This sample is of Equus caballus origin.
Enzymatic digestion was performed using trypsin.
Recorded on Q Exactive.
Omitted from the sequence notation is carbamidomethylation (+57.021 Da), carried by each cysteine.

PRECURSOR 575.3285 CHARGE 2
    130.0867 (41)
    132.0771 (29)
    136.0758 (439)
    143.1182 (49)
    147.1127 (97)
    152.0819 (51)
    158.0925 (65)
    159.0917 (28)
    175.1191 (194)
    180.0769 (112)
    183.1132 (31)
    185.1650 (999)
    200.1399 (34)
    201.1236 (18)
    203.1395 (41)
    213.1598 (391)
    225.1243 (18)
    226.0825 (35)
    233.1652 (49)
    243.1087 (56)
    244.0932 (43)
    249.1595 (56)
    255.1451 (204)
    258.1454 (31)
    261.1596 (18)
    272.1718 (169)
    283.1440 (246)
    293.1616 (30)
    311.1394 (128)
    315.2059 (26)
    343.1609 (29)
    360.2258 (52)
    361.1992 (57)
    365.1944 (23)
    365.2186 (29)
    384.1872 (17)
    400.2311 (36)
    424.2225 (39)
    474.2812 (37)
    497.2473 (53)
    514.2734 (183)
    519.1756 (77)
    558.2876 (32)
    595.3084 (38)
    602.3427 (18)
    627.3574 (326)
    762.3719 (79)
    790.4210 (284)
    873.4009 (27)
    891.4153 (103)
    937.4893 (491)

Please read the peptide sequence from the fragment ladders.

Precursor: m/z 575.3285; charge: 2+; neutral mass: 1148.642 Da.

From the C-terminus, the y series, with water plus one proton (19.018) as its origin:
y1 175.1191: +156.1013 = R
y2 272.1718: +97.0527 = P
y3 400.2311: +128.0593 = Q
y4 514.2734: +114.0423 = N
y5 627.3574: +113.0840 = L/I
y6 790.4210: +163.0636 = Y
y7 937.4893: +147.0683 = F
Last y -> MH+ (whole peptide): 212.16 = perhaps L/I + V (order unknown)

Stepping through the b ions from the N-terminus, beginning from a proton (1.007):
b2 213.1598: +212.1525 = perhaps L/I + V (order unknown)
b3 360.2258: +147.0660 = F

From these steps alone: [212.1525]FYLNQPR. I and L are not distinguished.

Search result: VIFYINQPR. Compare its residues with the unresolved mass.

212.1525: VI, 212.152 by calculation
The whole peptide comes to 1148.634 Da, against 1148.642 measured.

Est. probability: 90%
Peak identities: y1 at 175.1191, y2 at 272.1718, y3 at 400.2311, y4 at 514.2734, y5 at 627.3574, y6 at 790.4210, y7 at 937.4893, b2 at 213.1598, b3 at 360.2258, y1-17 at 158.0925, y2-17 at 255.1451, y4-17 at 497.2473, a2 at 185.1650, IF-28 internal at 233.1652, NQ internal at 243.1087, IF internal at 261.1596, FY-28 internal at 283.1440, FY internal at 311.1394, IFY internal at 424.2225, Y immonium at 136.0758